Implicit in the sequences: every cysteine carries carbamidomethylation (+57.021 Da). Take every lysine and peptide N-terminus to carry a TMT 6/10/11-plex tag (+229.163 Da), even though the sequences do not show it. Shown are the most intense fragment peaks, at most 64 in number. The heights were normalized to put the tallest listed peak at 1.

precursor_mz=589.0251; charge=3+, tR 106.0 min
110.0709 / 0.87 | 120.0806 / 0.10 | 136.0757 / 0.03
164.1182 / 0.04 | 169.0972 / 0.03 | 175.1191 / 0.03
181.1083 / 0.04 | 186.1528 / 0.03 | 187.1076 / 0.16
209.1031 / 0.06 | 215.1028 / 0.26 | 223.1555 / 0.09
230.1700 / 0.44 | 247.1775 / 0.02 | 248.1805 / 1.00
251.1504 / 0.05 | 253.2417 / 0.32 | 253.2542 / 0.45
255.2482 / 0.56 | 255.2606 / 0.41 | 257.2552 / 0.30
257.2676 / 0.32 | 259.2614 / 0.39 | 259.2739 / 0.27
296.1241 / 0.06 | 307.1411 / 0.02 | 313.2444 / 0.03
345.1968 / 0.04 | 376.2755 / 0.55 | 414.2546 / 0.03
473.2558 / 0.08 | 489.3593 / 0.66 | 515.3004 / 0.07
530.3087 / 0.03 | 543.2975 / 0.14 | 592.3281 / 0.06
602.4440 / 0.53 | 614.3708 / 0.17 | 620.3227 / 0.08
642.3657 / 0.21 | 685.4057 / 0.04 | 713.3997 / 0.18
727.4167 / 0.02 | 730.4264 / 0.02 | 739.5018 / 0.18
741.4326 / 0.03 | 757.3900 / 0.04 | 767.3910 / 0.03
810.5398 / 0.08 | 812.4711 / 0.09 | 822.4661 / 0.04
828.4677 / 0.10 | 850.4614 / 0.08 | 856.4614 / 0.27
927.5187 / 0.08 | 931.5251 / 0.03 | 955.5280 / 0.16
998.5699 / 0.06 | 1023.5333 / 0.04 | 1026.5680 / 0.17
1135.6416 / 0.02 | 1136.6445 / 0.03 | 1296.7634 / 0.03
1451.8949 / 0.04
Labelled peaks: y(1) 376.2755, y(2) 489.3593, y(3) 602.4440, y(4) 739.5018, y(5) 810.5398, b(5) 727.4167, b(6) 856.4614, b(7) 955.5280, b(8) 1026.5680, a(6) 828.4677, a(8) 998.5699, immonium H 110.0709, intact tag 230.1700
Proposed peptide: VDVPSEVAHLIK
Confidence: 99%
Cleavages seen: 7 of 11
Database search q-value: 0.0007
Source protein: Vitellogenin (MGAL_10B083961, A0A8B6F3S5)
Position in protein: 1920-1931
Organism: Mytilus galloprovincialis
Measured neutral mass: 1764.053 Da
Order not fixed by the main ion series: V1-S5

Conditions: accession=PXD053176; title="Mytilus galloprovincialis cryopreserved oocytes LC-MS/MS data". The origin of the sample is Mytilus galloprovincialis. Conditions of this sample: material: oocytes; multiplexed conditions: seawater control, DMSO 1.5 M, ethylene glycol 1.5 M, each cryoprotectant with flash freezing or monitored slow freezing; fraction: 5. Digestion: trypsin. Which instrument? LTQ Orbitrap Elite.